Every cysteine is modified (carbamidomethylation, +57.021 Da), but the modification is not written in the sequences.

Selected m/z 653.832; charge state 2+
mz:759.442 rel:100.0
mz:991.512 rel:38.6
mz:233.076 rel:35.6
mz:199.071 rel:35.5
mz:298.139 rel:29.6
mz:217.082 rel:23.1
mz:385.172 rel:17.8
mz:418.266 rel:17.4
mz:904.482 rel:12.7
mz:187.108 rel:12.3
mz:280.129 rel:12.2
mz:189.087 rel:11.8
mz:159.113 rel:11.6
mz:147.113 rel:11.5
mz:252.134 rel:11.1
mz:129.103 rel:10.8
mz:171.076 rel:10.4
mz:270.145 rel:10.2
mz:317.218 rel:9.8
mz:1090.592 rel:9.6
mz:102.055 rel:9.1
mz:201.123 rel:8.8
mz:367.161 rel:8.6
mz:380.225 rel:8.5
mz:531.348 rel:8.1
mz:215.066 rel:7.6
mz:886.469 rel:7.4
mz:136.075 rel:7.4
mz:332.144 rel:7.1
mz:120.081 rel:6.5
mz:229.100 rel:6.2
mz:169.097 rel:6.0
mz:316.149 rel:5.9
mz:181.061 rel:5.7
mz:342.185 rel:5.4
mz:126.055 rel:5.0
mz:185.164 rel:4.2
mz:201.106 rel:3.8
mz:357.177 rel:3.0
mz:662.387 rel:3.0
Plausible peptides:
1) ESVSEPM[Oxidation]LTGLK [confident, 99%]
Theoretical neutral mass: 1305.6486 Da
Explained intensity: 50%
Neutral mass: 1305.649 Da
Order not fixed by the main ion series: E1-S2, E5-M7, G10-L11
Marked peaks:
102.055,a1
129.103,y1-H2O
147.113,y1
159.113,internal SV-CO
169.097,internal SV-H2O
187.108,internal SV
189.087,a2
199.071,b2-H2O
217.082,b2
298.139,b3-H2O
316.149,b3
317.218,y3
385.172,b4-H2O
418.266,y4
531.348,y5
886.469,y8-H2O
904.482,y8
991.512,y9

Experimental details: Recorded for this sample: organism: Thalassiosira pseudonana; strain: CCMP1335; material: whole cells; treatment: zinc added (no cobalt); time: log phase; medium: EDTA-buffered trace metal seawater medium. The proteins had been digested by trypsin. Measurements were performed with Q Exactive as the instrument.